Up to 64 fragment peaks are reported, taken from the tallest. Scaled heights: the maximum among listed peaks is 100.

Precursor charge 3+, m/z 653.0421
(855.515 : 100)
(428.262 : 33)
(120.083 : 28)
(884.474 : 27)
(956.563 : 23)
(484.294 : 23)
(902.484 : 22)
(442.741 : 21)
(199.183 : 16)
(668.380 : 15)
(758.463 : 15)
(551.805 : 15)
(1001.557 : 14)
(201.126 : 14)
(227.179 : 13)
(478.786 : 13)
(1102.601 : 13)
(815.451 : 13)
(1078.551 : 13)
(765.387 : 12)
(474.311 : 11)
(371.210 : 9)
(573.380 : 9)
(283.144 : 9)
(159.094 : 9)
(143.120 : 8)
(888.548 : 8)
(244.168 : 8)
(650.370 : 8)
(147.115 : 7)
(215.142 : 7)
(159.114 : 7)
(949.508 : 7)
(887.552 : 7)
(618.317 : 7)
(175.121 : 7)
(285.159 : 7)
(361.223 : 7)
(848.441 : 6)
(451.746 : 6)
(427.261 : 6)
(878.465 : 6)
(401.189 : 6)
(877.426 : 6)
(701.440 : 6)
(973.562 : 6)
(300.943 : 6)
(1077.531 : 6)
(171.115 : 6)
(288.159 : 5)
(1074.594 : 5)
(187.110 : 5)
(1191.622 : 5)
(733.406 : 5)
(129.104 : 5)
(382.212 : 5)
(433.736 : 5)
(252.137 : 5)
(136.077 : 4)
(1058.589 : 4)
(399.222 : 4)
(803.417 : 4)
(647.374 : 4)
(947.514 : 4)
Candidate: RVDIPSFSVTPGQVISVR
Chance of being right: 99%
Modifications: none
Monoisotopic mass: 1956.0793 Da
Error: +12.9 ppm
Explained intensity: 70%
Bond coverage: 13 of 17
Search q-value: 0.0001
Observed mass: 1956.104 Da
Order not fixed by the main ion series: R1-D3, P5-S6, S16-V17
Ion assignments: 120.083 = immonium F; 159.114 = internal SV-28; 175.121 = y(1); 187.110 = internal SV; 201.126 = internal VT; 283.144 = internal PGQ; 285.159 = internal GQV; 288.159 = internal SVT; 361.223 = y(3); 371.210 = b(3); 382.212 = internal PGQV; 399.222 = b(7)-18(2+); 428.262 = y(8)(2+); 442.741 = b(8)-18(2+); 451.746 = b(8)(2+); 474.311 = y(4); 478.786 = y(9)(2+); 484.294 = b(4); 551.805 = b(10)(2+); 573.380 = y(5); 650.370 = b(6)-18; 668.380 = b(6); 701.440 = y(6); 733.406 = b(14)-18(2+); 758.463 = y(7); 815.451 = b(7); 855.515 = y(8); 884.474 = b(8)-18; 902.484 = b(8); 956.563 = y(9); 973.562 = a(9); 1001.557 = b(9); 1102.601 = b(10)

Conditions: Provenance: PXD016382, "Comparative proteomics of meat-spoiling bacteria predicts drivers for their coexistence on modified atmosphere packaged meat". Sample conditions: material: bacterial cells; medium: meat simulation medium; time: exponential growth phase. Digestion protease: trypsin. MS/MS on Q Exactive HF-X, fragmentation by HCD.